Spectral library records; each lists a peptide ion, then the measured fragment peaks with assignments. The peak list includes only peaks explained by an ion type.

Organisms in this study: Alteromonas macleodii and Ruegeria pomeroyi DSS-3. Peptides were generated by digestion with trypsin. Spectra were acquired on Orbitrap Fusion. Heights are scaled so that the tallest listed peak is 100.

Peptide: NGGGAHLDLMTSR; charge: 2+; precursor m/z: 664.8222
- 158.092;32 <y(1)-NH3>
- 172.071;21 <b(2)>
- 175.119;53 <y(1)>
- 186.087;35 <internal GGA>
- 286.114;16 <b(4)>
- 363.198;17 <y(3)>
- 477.186;15 <b(6)-NH3>
- 486.750;63 <y(8)++>
- 579.294;22 <y(11)++>
- 607.323;67 <y(5)>
- 607.799;32 <y(12)++>
- 656.310;59 <precursor-NH3++>
- 722.348;85 <y(6)>
- 835.433;100 <y(7)>
- 972.492;50 <y(8)>
Assignment confidence: firm, 99%

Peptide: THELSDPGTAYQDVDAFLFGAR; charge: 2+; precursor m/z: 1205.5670
- 175.119;14 <y(1)>
- 239.114;79 <b(2)>
- 303.177;9 <y(3)>
- 350.145;8 <b(3)-H2O>
- 368.156;76 <b(3)>
- 450.246;10 <y(4)>
- 481.241;20 <b(4)>
- 568.268;10 <b(5)>
- 665.285;14 <b(6)-H2O>
- 683.297;48 <b(6)>
- 781.435;36 <y(7)>
- 995.526;16 <y(9)>
- 1146.535;12 <y(21)-NH3++>
- 1401.674;13 <y(12)>
- 1402.678;14 <y(12) iso1>
- 1472.713;13 <y(13)>
- 1630.766;8 <y(15)>
- 1710.813;9 <y(16)-NH3>
- 1727.838;100 <y(16)>
- 1929.875;11 <y(18)>
Assignment confidence: firm, 99%

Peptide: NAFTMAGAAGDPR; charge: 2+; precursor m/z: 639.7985
- 158.092;11 <a(2)>
- 175.119;13 <y(1)>
- 186.087;11 <b(2)>
- 249.123;4 <internal FT>
- 255.145;5 <y(2)-NH3>
- 272.171;100 <y(2)>
- 333.155;9 <b(3)>
- 416.191;4 <b(4)-H2O>
- 643.315;9 <y(7)>
- 714.351;8 <y(8)>
- 845.391;6 <y(9)>
- 946.440;8 <y(10)>
- 1093.508;4 <y(11)>
Assignment confidence: firm, 99%

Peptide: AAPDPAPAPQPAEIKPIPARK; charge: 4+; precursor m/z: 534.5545
- 169.097;44 <internal AP>
- 198.123;13 <internal PQ-CO>
- 213.087;41 <internal PD>
- 226.118;66 <internal PQ>
- 240.135;9 <b(3)>
- 284.124;9 <internal APD>
- 298.139;50 <internal PAE>
- 310.139;13 <internal PDP>
- 337.186;19 <internal PAPA>
- 381.176;66 <internal APDP>
- 411.223;23 <internal PAEI>
- 452.213;14 <b(5)>
- 471.303;34 <y(4)>
- 482.293;11 <y(13)+++>
- 523.251;26 <b(6)>
- 549.266;45 <internal PDPAPA>
- 610.379;85 <y(11)++>
- 665.897;12 <y(12)-NH3++>
- 681.439;100 <y(6)>
- 722.934;27 <y(13)++>
- 806.978;10 <y(15)++>
- 809.534;21 <y(7)>
- 881.472;25 <b(18)++>
- 922.618;10 <y(8)>
- 1219.752;24 <y(11)>
Assignment confidence: firm, 98%